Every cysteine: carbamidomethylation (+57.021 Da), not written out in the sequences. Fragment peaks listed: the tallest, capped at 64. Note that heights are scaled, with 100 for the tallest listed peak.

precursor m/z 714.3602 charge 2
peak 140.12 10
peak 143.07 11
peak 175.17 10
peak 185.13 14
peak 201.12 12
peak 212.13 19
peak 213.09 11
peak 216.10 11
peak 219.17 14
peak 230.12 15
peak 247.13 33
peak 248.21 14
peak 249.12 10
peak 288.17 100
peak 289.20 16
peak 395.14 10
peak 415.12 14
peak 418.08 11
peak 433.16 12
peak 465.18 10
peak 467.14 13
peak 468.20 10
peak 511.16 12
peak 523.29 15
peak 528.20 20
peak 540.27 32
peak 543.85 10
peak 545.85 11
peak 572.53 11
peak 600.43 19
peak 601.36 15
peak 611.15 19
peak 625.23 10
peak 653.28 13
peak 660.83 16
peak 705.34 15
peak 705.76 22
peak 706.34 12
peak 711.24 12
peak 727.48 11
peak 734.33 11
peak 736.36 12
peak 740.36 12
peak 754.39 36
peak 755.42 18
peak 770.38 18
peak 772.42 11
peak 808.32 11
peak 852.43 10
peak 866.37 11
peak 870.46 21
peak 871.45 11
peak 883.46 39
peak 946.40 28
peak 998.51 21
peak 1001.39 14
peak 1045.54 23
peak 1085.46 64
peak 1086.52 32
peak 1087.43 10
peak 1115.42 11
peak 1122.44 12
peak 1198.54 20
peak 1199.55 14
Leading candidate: QTLSDETIHDIR
P(correct): 99%
Modifications: none | Monoisotopic mass: 1426.7052 Da | Bonds covered: 9 of 11 | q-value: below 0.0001 | Protein match: Taurine dioxygenase (Tery_3110, Q10ZT1) | Organism: Trichodesmium erythraeum | Stretches of unproven order: Q1-T2, H9-D10
Ion assignments: y(1)+ (175.17), b(2)-H2O+ (212.13), b(2)+ (230.12), y(2)+ (288.17), y(4)-NH3+ (523.29), b(5)-NH3+ (528.20), y(4)+ (540.27), y(5)+ (653.28), prec-H2O++ (705.34), y(6)-H2O+ (736.36), y(6)+ (754.39), y(6)+ M+1 (755.42), y(7)-NH3+ (866.37), b(8)-H2O+ (870.46), b(8)-H2O+ M+1 (871.45), y(7)+ (883.46), y(8)+ (998.51), y(9)+ (1085.46), y(9)+ M+1 (1086.52), b(10)-H2O+ (1122.44), y(10)+ (1198.54), y(10)+ M+1 (1199.55)

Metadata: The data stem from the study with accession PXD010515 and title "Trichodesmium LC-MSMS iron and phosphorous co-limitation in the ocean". The sample comes from Trichodesmium erythraeum IMS101. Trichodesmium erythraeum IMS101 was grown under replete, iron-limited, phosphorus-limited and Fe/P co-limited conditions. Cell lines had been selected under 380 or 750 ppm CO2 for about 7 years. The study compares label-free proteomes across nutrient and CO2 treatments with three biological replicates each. Recorded for this sample: strain: IMS101. Protease: trypsin. The instrument used was Orbitrap Fusion. Low-resolution MS/MS; allow 0.5 m/z on fragment masses.